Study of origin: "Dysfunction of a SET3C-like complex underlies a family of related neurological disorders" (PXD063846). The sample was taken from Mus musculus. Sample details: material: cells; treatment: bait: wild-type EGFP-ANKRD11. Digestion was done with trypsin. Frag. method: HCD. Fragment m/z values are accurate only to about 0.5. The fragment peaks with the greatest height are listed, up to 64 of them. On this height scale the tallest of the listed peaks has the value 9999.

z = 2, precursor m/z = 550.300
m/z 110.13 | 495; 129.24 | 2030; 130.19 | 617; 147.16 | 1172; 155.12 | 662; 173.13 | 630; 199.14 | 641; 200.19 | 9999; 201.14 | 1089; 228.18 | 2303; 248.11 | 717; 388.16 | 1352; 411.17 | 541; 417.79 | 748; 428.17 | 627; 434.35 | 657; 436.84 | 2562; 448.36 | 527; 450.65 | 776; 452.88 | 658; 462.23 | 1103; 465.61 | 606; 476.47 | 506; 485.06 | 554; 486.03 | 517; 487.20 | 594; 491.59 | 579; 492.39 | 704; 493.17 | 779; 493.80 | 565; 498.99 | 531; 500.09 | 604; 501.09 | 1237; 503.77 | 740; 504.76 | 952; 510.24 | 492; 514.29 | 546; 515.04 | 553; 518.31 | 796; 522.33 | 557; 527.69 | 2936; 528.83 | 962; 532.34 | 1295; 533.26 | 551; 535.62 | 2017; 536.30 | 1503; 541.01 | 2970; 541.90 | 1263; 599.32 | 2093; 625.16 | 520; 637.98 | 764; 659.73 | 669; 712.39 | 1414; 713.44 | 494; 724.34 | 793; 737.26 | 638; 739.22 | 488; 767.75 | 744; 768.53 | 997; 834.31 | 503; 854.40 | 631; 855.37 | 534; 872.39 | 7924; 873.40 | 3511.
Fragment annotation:
110.13: immonium H
147.16: y1
200.19: a2
228.18: b2
248.11: y2
388.16: b3
436.84: y7++
462.23: y4
501.09: b4
599.32: y5
712.39: y6
713.44: y6 isotope
834.31: b7-H2O
854.40: y7-H2O
872.39: y7
873.40: y7 isotope
Interpretation: (+57.02)-GIC(+57.02)IHTLTK (very likely)
Molecular formula: C47H82N14O14S
Calculated monoisotopic mass: 1098.5856 Da
Explained intensity: 48%
Bonds covered: 6 of 8
Precursor neutral mass: 1098.585 Da
Residues the ladder does not order: G1-I2, T6-L7